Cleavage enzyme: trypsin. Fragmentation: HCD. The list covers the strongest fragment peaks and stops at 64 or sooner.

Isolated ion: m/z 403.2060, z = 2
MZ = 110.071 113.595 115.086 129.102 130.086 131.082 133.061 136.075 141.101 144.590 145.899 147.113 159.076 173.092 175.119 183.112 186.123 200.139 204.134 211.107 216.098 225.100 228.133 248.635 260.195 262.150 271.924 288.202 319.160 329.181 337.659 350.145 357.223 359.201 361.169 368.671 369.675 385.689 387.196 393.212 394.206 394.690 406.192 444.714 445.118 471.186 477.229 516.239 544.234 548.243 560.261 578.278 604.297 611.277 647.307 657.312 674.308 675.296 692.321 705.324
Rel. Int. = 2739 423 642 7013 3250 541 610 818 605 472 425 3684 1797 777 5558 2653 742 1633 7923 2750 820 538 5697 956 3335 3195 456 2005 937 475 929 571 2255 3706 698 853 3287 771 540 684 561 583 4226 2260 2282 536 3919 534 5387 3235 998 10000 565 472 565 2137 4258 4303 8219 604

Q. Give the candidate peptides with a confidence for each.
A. INTASDGK (99%)

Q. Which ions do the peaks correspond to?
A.
129.102	y1-H2O
130.086	y1-NH3
131.082	int AS-CO
147.113	y1
159.076	int AS
173.092	int TA
186.123	y2-H2O
200.139	a2
204.134	y2
211.107	b2-NH3
216.098	int NT
228.133	b2
319.160	y3
329.181	b3
337.659	y7-H2O++
394.690	precursor-NH3++
406.192	y4
477.229	y5
560.261	y6-H2O
578.278	y6
674.308	y7-H2O
675.296	y7-NH3
692.321	y7

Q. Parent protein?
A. Tyrosine-protein kinase ABL1 (ABL1, P00519), residues 176 to 183.

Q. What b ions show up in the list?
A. b2 and b3.